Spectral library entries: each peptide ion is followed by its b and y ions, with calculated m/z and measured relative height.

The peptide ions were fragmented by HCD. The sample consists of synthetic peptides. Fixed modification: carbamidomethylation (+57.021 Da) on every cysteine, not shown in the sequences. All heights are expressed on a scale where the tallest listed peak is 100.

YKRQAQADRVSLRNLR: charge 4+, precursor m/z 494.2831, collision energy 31
	175.119 <42%> "y1"
	201.627 <2%> "y3++"
	279.677 <2%> "y4++"
	288.203 <9%> "y2"
	292.166 <8%> "b2"
	324.185 <5%> "b5++"
	336.219 <5%> "y5++"
	338.549 <100%> "y8+++"
	376.891 <8%> "y9+++"
	388.214 <4%> "b6++"
	400.570 <8%> "y10+++"
	402.246 <13%> "y3"
	423.733 <3%> "b7++"
	429.269 <18%> "y7++"
	443.257 <5%> "y11+++"
	448.267 <6%> "b3"
	466.936 <12%> "y12+++"
	481.246 <9%> "b8++"
	507.320 <5%> "y8++"
	509.622 <35%> "y13+++"
	524.962 <20%> "b13+++"
	559.297 <7%> "b9++"
	561.656 <8%> "y14+++"
	562.976 <17%> "b14+++"
	600.671 <16%> "b15+++"
	647.362 <10%> "b5"
	961.485 <15%> "b8"

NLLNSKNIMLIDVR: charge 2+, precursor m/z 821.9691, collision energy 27
	175.119 <9%> "y1"
	228.134 <41%> "b2"
	274.187 <100%> "y2"
	341.218 <26%> "b3"
	389.214 <18%> "y3"
	455.261 <7%> "b4"
	502.298 <9%> "y4"
	542.293 <7%> "b5"
	615.382 <9%> "y5"
	651.864 <18%> "y11++"
	670.388 <3%> "b6"
	708.406 <47%> "y12++"
	746.423 <29%> "y6"
	764.948 <12%> "y13++"
	784.431 <4%> "b7"
	859.507 <15%> "y7"
	897.515 <11%> "b8"
	973.550 <47%> "y8"
	1028.556 <7%> "b9"
	1101.645 <16%> "y9"
	1141.640 <5%> "b10"
	1188.677 <30%> "y10"
	1254.724 <8%> "b11"
	1302.720 <53%> "y11"
	1369.751 <33%> "b12"
	1415.804 <16%> "y12"

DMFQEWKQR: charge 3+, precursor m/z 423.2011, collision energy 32
	175.119 <42%> "y1"
	216.140 <4%> "y3++"
	247.075 <12%> "b2"
	303.178 <45%> "y2"
	309.180 <14%> "y4++"
	373.701 <4%> "y5++"
	431.272 <41%> "y3"
	437.730 <16%> "y6++"
	511.264 <53%> "y7++"
	617.352 <60%> "y4"
	746.394 <100%> "y5"
	874.453 <18%> "y6"

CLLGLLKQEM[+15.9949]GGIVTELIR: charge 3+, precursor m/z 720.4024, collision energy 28
	175.119 <7%> "y1"
	274.122 <66%> "b2"
	288.203 <3%> "y2"
	365.727 <1%> "y6++"
	387.206 <30%> "b3"
	401.287 <5%> "y3"
	444.228 <9%> "b4"
	530.330 <6%> "y4"
	552.808 <1%> "y10++"
	557.312 <8%> "b5"
	601.817 <3%> "b10++"
	631.377 <26%> "y5"
	658.839 <6%> "b12++"
	670.396 <5%> "b6"
	715.381 <9%> "b13++"
	730.446 <36%> "y6"
	745.406 <24%> "y13++"
	801.948 <32%> "y14++"
	843.530 <6%> "y7"
	858.490 <14%> "y15++"
	887.001 <89%> "y16++"
	900.551 <7%> "y8"
	926.549 <2%> "b8"
	943.543 <100%> "y17++"
	957.573 <16%> "y9"
	1000.085 <3%> "y18++"
	1055.592 <4%> "b9"
	1104.608 <5%> "y10"
	1233.651 <4%> "y11"
	1316.670 <1%> "b12"
	1361.709 <5%> "y12"

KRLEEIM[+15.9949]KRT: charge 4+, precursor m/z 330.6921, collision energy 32
	120.066 <9%> "y1"
	202.634 <3%> "y3++"
	264.169 <5%> "b4++"
	276.167 <68%> "y2"
	285.203 <7%> "b2"
	308.160 <4%> "y7+++"
	328.690 <31%> "b5++"
	332.694 <5%> "y5++"
	385.232 <8%> "b6++"
	397.215 <8%> "y6++"
	404.262 <100%> "y3"
	527.330 <8%> "b4"
	551.297 <20%> "y4"
	656.373 <16%> "b5"
	664.381 <4%> "y5"
	793.424 <2%> "y6"